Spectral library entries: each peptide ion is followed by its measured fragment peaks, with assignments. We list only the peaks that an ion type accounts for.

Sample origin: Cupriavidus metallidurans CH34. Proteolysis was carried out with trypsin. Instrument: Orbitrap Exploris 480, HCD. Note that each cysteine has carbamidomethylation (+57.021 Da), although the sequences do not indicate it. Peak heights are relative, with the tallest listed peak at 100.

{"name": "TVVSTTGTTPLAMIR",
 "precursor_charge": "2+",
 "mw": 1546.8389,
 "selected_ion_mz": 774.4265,
 "m_z": [159.113, 169.098, 173.128, 175.119, 187.108, 201.123, 203.084, 300.192, 387.226, 419.243, 490.276, 700.421, 801.465, 902.513, 941.520, 959.535, 1060.580, 1161.637, 1248.657, 1347.730],
 "height": [4, 5, 82, 38, 10, 100, 6, 13, 4, 7, 6, 42, 21, 17, 5, 62, 47, 25, 61, 28],
 "assignment": ["VS-CO internal", "VS-H2O internal", "a2", "y1", "VS internal", "b2", "AM internal", "b3", "b4", "y3", "y4", "y6", "y7", "y8", "y9-H2O", "y9", "y10", "y11", "y12", "y13"]}
ID confidence: 99%